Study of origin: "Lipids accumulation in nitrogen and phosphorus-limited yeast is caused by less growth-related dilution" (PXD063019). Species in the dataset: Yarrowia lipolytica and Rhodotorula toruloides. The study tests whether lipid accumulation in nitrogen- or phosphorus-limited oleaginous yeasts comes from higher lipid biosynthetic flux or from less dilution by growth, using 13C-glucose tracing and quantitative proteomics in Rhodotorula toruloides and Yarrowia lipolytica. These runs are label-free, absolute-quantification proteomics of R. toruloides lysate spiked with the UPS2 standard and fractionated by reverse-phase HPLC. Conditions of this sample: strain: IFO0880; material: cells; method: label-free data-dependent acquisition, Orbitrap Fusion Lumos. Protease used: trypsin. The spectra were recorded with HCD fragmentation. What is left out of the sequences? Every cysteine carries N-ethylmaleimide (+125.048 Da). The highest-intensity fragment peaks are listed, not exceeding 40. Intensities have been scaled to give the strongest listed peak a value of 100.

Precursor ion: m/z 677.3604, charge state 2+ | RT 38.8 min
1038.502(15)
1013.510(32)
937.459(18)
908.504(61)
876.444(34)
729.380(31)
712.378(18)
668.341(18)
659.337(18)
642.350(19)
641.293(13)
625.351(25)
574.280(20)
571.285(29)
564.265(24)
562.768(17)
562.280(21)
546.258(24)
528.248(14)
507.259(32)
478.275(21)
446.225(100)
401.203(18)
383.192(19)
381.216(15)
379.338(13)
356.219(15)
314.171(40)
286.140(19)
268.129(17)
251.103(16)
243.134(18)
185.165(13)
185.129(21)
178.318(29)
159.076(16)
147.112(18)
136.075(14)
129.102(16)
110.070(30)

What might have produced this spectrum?
VLQHFSPVPSDK
Reliability: firm, 99%
Other contenders: none

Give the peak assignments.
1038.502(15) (?)
1013.510(32) (y9)
937.459(18) (?)
908.504(61) (b8)
876.444(34) (y8)
729.380(31) (y7)
712.378(18) (b6)
668.341(18) (?)
659.337(18) (?)
642.350(19) (y6)
641.293(13) (?)
625.351(25) (b5)
574.280(20) (?)
571.285(29) (y10++)
564.265(24) (?)
562.768(17) (y10-NH3++)
562.280(21) (y10-H2O++)
546.258(24) (?)
528.248(14) (?)
507.259(32) (y9++)
478.275(21) (b4)
446.225(100) (y4)
401.203(18) (?)
383.192(19) (?)
381.216(15) (int SPVP)
379.338(13) (?)
356.219(15) (?)
314.171(40) (?)
286.140(19) (?)
268.129(17) (?)
251.103(16) (?)
243.134(18) (?)
185.165(13) (a2)
185.129(21) (?)
178.318(29) (?)
159.076(16) (?)
147.112(18) (y1)
136.075(14) (?)
129.102(16) (y1-H2O)
110.070(30) (immonium H)

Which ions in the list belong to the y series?
y1, y4, y6, y7, y8, y9 and y10.

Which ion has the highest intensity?
You are looking at y4 at m/z 446.225, which corresponds to the last 4 residues (PSDK), charge 1+.

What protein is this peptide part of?
Proliferation-associated protein 2G4 (Rt10032_c02g0849, A0A511K915, Rhodotorula toruloides), residues 86 to 97 (other genes whose proteins hold it: 2).